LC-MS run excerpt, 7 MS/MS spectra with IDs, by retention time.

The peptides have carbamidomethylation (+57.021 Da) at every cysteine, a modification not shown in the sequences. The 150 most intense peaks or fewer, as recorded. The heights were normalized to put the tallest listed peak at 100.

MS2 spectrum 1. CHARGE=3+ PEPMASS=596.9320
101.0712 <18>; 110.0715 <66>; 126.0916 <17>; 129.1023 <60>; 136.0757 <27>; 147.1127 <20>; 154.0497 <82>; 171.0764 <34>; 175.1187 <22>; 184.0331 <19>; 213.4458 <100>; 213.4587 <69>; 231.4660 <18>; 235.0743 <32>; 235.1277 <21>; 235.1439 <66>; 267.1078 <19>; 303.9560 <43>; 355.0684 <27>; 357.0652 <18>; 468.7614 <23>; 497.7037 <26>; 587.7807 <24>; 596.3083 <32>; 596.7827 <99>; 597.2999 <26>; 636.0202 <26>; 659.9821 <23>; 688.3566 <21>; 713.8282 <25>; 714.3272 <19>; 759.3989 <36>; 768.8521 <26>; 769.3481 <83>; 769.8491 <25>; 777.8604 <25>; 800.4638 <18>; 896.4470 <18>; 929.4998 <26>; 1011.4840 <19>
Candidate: SM(ox)QDATQDHAALEAER
Estimated confidence: 0.90
Fragment assignments: 101.0712 = imm(Q), 110.0715 = imm(H), 171.0764 = b2-CH4SO, 175.1187 = y1, 235.0743 = b2, 688.3566 = y6, 713.8282 = y13^2, 714.3272 = y13^2 13C, 759.3989 = y7, 768.8521 = y14-H2O^2, 769.3481 = y14-NH3^2, 769.8491 = y14-NH3^2 13C, 777.8604 = y14^2, 1011.4840 = y9

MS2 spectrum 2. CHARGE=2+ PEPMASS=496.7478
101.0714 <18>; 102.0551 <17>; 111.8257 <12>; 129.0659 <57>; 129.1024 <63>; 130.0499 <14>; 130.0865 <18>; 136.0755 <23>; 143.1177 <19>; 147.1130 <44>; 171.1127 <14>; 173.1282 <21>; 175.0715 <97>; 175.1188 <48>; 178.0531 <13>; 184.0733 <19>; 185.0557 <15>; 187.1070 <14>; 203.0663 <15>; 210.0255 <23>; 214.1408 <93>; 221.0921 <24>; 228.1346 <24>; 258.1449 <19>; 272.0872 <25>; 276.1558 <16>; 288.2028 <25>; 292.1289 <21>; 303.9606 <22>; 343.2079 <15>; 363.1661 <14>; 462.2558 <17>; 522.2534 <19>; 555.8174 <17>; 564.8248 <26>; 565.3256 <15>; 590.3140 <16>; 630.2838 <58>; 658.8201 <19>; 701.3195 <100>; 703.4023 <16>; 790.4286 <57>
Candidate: DSSLQSVEK
Estimated confidence: 0.99
Fragment assignments: 101.0714 = imm(Q), 102.0551 = imm(E), 129.1024 = y1-H2O, 130.0865 = y1-NH3, 147.1130 = y1, 175.0715 = a2, 185.0557 = b2-H2O, 203.0663 = b2, 258.1449 = y2-H2O, 272.0872 = b3-H2O, 276.1558 = y2, 462.2558 = y4, 590.3140 = y5, 703.4023 = y6, 790.4286 = y7

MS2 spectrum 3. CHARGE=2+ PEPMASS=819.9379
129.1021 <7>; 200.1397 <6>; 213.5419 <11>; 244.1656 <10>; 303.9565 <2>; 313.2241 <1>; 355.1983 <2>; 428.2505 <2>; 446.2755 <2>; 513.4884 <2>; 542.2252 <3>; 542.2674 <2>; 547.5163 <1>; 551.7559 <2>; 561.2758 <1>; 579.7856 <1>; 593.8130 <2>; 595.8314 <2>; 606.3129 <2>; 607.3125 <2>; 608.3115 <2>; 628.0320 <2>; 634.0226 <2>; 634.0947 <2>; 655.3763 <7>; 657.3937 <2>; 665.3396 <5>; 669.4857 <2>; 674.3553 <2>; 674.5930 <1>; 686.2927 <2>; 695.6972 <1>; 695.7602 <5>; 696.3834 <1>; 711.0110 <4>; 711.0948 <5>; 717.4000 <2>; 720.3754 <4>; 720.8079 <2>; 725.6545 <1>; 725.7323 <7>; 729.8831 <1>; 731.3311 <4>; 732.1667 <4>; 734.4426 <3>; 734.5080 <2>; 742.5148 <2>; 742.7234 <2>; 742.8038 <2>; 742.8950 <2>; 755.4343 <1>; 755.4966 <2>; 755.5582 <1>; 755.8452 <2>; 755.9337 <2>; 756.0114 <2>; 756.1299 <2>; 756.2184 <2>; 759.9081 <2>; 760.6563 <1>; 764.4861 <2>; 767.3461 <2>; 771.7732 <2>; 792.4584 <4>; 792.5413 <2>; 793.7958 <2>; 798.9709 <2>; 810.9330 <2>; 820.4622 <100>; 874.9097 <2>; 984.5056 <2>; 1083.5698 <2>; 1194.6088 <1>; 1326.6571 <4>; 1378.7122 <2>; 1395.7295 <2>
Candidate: AKIDQGLEEPGKEPK
Estimated confidence: 0.90
Fragment assignments: 129.1021 = y1-H2O, 200.1397 = b2, 244.1656 = y2, 313.2241 = b3, 355.1983 = y3-H2O, 428.2505 = b4, 561.2758 = b11-NH3^2, 606.3129 = y11^2, 655.3763 = y6, 720.3754 = y13^2, 810.9330 = parent-H2O^2, 984.5056 = b9, 1083.5698 = y10, 1194.6088 = y11-NH3, 1326.6571 = y12

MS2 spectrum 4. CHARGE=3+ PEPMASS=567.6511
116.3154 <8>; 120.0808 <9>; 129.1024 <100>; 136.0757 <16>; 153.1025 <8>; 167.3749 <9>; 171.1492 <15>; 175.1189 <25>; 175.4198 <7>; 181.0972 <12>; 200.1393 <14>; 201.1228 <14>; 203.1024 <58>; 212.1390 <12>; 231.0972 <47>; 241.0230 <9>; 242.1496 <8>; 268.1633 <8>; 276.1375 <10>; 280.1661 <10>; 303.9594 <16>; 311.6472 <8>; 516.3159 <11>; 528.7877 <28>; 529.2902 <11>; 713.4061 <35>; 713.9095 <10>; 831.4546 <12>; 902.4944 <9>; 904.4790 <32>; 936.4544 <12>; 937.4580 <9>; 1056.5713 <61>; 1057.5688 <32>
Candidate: M(ox)KGLAKPGASEVVLER
Estimated confidence: 0.90
Fragment assignments: 175.1189 = y1, 212.1390 = b2-CH4SO, 242.1496 = internal-GLA, 276.1375 = b2, 516.3159 = y4, 528.7877 = y10^2, 529.2902 = y10^2 13C, 713.4061 = y14^2, 713.9095 = y14^2 13C, 831.4546 = y7, 902.4944 = y8, 1056.5713 = y10, 1057.5688 = y10 13C

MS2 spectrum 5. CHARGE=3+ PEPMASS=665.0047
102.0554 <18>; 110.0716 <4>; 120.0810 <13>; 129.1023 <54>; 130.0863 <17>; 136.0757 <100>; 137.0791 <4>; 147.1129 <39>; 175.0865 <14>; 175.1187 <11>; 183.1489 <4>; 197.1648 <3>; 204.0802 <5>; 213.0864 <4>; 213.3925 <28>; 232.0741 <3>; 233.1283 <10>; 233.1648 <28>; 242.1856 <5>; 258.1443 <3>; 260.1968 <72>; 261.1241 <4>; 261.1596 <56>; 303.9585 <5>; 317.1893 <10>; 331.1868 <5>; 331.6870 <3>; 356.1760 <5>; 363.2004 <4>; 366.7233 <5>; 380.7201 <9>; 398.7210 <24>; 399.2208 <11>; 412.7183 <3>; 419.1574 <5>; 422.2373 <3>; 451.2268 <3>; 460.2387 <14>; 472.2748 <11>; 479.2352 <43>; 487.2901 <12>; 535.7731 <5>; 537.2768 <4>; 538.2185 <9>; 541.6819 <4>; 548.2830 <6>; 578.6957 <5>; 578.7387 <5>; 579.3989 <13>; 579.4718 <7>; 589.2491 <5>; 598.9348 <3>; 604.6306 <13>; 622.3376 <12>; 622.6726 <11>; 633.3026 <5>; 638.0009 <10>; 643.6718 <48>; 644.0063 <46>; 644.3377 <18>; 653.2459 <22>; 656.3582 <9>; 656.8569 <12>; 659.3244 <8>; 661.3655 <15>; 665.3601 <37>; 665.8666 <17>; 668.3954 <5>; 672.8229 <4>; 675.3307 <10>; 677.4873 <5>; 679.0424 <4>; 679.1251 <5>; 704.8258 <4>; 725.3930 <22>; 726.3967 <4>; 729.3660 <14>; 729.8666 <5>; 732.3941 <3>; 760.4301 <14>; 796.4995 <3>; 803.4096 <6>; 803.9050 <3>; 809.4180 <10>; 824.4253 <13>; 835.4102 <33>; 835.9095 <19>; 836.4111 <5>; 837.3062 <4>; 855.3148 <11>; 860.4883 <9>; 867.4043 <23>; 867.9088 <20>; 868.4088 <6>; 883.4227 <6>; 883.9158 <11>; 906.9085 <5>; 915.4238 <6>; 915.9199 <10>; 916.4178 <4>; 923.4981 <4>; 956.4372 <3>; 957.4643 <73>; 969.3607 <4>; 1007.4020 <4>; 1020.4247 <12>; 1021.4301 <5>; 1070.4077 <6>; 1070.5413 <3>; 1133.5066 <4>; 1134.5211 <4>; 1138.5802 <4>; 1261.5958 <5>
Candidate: RISEM(ox)EEELKM(ox)LPDLK
Estimated confidence: 0.99
Fragment assignments: 102.0554 = imm(E), 129.1023 = y1-H2O, 130.0863 = y1-NH3, 147.1129 = y1, 242.1856 = y2-H2O, 260.1968 = y2, 422.2373 = y7-NH3^2, 472.2748 = y4, 487.2901 = y8^2, 633.3026 = b5, 643.6718 = parent-CH4SO^3, 644.0063 = parent-CH4SO^3 13C, 644.3377 = parent-CH4SO^3 13C2, 659.3244 = parent-NH3^3, 668.3954 = y6-CH4SO, 704.8258 = b11^2, 732.3941 = y6, 860.4883 = y7, 867.4043 = b14^2, 867.9088 = b14^2 13C, 868.4088 = b14^2 13C2, 915.4238 = b15-NH3^2, 915.9199 = b15-NH3^2 13C, 916.4178 = b15-NH3^2 13C2, 1020.4247 = b8, 1021.4301 = b8 13C, 1133.5066 = b9, 1261.5958 = b10

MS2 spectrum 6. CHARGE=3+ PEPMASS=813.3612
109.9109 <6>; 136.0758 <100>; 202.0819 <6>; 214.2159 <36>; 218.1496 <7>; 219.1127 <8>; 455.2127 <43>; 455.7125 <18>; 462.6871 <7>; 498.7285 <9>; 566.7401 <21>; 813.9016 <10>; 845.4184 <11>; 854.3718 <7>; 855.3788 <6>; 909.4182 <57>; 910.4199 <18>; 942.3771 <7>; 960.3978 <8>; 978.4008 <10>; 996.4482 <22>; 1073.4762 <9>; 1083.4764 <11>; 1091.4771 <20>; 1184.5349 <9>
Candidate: GGSSDSGIDTTLYTSSPSCM(ox)SLAK
Estimated confidence: 0.90
Fragment assignments: 136.0758 = imm(Y), 202.0819 = b3, 218.1496 = y2, 455.2127 = y8^2, 455.7125 = y8^2 13C, 498.7285 = y9^2, 845.4184 = y8-CH4SO, 909.4182 = y8, 910.4199 = y8 13C, 960.3978 = b11-H2O, 978.4008 = b11, 996.4482 = y9, 1073.4762 = b12-H2O, 1083.4764 = y10, 1091.4771 = b12, 1184.5349 = y11

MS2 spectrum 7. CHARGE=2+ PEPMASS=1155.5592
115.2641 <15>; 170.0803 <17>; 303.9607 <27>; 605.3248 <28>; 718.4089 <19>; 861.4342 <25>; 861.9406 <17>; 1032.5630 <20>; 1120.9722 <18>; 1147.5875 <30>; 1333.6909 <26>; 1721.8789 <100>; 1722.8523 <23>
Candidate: AATSEEPSGFSVDSNLLGSLNSK
Estimated confidence: 0.90
Fragment assignments: 605.3248 = y6, 718.4089 = y7, 861.4342 = y17^2, 861.9406 = y17^2 13C, 1032.5630 = y10, 1147.5875 = y11, 1333.6909 = y13, 1721.8789 = y17

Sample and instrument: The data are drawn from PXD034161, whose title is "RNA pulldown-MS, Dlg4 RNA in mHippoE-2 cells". The sample was taken from Mus musculus. Proteolysis was carried out with trypsin. The instrument in this experiment was Q Exactive HF.